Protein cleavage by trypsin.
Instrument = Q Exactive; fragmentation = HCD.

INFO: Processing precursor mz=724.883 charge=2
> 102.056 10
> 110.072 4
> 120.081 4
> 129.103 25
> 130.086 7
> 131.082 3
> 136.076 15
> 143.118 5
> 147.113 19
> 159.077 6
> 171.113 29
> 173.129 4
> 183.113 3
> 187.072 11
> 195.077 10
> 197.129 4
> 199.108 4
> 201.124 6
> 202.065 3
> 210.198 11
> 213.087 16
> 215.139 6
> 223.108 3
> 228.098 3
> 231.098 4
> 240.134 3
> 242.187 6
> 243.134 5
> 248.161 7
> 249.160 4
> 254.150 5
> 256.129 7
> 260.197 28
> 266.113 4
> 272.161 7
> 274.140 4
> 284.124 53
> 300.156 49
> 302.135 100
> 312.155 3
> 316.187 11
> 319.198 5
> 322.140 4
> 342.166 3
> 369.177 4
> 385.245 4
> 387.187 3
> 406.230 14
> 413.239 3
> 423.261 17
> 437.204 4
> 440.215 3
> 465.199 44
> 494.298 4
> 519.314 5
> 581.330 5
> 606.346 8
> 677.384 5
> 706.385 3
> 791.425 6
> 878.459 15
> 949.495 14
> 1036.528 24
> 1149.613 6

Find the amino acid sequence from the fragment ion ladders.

The precursor at m/z 724.883 with charge 2+ has a neutral mass of 1447.751 Da.

y ladder, starting at 19.018 for water plus a proton, read from the C-terminus:
y1 147.113: +128.095 = K
y2 248.161: +101.048 = T
y3 319.198: +71.037 = A
y4 406.230: +87.032 = S
y5 519.314: +113.084 = L/I
y6 606.346: +87.032 = S
y7 677.384: +71.038 = A
y8 791.425: +114.041 = N
y9 878.459: +87.034 = S
y10 949.495: +71.036 = A
y11 1036.528: +87.033 = S
y12 1149.613: +113.085 = L/I
Spacing between the final y ion and MH+: 299.15 = tentatively L/I + W, order unknown

Reading from the N-terminal end, the b series starts at a proton (1.007):
b2 171.113: +170.106 = tentatively A + V, or G + L/I, order unknown
b3 300.156: +129.043 = E
b4 413.239: +113.083 = L/I

That gives (170.106 Da)ELSASNASLSATK; these steps do not settle the rest. Each L may be isoleucine.

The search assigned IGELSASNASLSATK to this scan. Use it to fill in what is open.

The gap of 170.106 is IG, calculated 170.106.
Peptide mass: 1447.752 Da (calculated).

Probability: 99%
Labelled peaks: 102.056 imm. E | 129.103 y1-H2O | 130.086 y1-NH3 | 143.118 a2 | 147.113 y1 | 171.113 b2 | 248.161 y2 | 272.161 a3 | 300.156 b3 | 319.198 y3 | 385.245 a4 | 387.187 int GELS | 406.230 y4 | 413.239 b4 | 519.314 y5 | 606.346 y6 | 677.384 y7 | 791.425 y8 | 878.459 y9 | 949.495 y10 | 1036.528 y11 | 1149.613 y12